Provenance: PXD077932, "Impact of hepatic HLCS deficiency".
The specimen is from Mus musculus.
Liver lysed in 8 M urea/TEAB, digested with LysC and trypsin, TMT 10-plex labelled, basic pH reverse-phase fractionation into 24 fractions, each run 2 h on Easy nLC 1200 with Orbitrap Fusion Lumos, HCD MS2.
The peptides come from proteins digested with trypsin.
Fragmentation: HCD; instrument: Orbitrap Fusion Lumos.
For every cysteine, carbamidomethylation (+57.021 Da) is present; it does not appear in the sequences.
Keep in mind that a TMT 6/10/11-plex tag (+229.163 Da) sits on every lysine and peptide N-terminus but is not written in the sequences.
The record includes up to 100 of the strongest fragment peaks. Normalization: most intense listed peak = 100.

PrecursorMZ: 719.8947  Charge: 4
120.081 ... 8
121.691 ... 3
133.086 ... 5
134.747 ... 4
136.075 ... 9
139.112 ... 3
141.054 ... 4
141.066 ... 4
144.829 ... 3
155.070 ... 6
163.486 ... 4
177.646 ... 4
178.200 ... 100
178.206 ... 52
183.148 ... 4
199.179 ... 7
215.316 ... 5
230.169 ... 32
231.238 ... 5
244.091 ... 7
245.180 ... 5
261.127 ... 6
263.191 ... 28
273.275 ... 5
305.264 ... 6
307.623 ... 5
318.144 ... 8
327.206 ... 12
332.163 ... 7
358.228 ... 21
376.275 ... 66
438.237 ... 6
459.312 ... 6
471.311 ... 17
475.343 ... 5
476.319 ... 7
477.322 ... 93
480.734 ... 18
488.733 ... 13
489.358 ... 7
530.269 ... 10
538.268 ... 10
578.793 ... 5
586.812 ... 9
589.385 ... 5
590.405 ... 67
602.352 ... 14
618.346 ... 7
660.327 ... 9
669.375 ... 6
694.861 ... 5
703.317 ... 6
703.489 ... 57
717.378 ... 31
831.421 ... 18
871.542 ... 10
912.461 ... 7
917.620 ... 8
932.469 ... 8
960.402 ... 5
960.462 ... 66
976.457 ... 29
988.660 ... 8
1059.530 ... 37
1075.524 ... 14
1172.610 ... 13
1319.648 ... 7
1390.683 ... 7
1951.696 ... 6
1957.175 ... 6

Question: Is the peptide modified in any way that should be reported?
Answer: Yes, the peptide carries oxidation on M9.

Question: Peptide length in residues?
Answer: Residues: 21.

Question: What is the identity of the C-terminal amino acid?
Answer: K, that is, lysine.

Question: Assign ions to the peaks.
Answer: {"y1": 376.28, "y2": 477.32, "y3": 590.41, "y4": 703.49, "y6": 917.62, "y6²⁺": 459.31, "y7": 988.66, "b1": 358.23, "b2": 471.31, "b3": 602.35, "b4": 717.38, "b5": 831.42, "b6": 960.46, "b7": 1059.53, "b8": 1172.61, "b9": 1319.65, "b10": 1390.68, "a6": 932.47, "int. NE": 244.09, "int. LM(+15.99)": 261.13, "int. LM(+15.99)A": 332.16, "imm(F)": 120.08, "imm(Y)": 136.08, "intact tag": 230.17}

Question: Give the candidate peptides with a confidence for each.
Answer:
#1 QLMDNEVLM(+15.99)AFTSYATIILTK: very strong

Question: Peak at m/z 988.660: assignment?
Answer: For m/z 988.660, the assignment is y7: the last 7 residues (ATIILTK), charge 1+.